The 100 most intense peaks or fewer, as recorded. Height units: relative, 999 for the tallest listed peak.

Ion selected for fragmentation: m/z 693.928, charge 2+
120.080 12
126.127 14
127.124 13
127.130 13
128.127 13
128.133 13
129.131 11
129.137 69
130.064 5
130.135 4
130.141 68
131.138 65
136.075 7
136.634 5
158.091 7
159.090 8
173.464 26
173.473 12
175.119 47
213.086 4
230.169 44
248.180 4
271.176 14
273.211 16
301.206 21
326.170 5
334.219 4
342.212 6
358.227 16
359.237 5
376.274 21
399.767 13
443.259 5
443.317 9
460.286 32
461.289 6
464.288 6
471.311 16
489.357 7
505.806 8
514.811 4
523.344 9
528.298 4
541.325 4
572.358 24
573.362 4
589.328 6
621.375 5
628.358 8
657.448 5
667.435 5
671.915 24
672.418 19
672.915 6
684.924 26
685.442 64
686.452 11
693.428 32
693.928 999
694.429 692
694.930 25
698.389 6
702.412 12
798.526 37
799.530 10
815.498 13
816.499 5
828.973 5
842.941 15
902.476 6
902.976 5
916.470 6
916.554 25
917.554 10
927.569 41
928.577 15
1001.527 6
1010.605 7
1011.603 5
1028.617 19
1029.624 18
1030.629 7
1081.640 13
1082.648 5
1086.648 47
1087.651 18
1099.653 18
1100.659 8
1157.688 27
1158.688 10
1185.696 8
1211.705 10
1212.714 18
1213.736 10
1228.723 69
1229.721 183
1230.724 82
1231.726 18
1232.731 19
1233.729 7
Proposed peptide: (+229.16)-AGLTLIETALR (confident)
Intensity explained: 77%; Bond coverage: 10 of 10; Protein match: NADP-dependent oxidoreductase domain-containing protein (CTHT_0042070, G0SAF3); Measured neutral mass: 1385.841 Da; Stretches of unproven order: none
Peak identities: 126.127 reporter, 127.124 reporter, 127.130 reporter, 128.127 reporter, 128.133 reporter, 129.131 reporter, 129.137 reporter, 130.135 reporter, 130.141 reporter, 131.138 reporter, 158.091 y1-NH3, 175.119 y1, 230.169 tag ion, 271.176 y2-NH3, 273.211 a1, 301.206 b1, 342.212 y3-NH3, 358.227 b2, 359.237 y3, 443.259 y4-NH3, 443.317 a3, 460.286 y4, 461.289 y4 13C, 471.311 b3, 572.358 b4, 573.362 b4 13C, 589.328 y5, 657.448 a5, 667.435 b5-H2O, 684.924 p-H2O^2, 685.442 b5, 693.928 p^2, 694.429 p^2 13C, 694.930 p^2 13C2, 702.412 y6, 798.526 b6, 799.530 b6 13C, 815.498 y7, 816.499 y7 13C, 927.569 b7, 928.577 b7 13C, 1010.605 b8-H2O, 1011.603 b8-H2O 13C, 1028.617 b8, 1029.624 b8 13C, 1030.629 b8 13C2, 1081.640 b9-H2O, 1082.648 b9-H2O 13C, 1086.648 y10, 1087.651 y10 13C, 1099.653 b9, 1100.659 b9 13C

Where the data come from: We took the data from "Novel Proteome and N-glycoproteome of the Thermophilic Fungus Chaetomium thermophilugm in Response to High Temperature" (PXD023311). In terms of species, the sample is from Thermochaetoides thermophila. Sample details: strain: CGMCC 3.17990; material: mycelium; medium: CCM medium; time: 3 days growth; temperature: 30, 50 and 55 °C mixed in one TMT set; fraction: 5. Proteins were digested with trypsin. Instrument: Q Exactive Plus (fragmentation by HCD).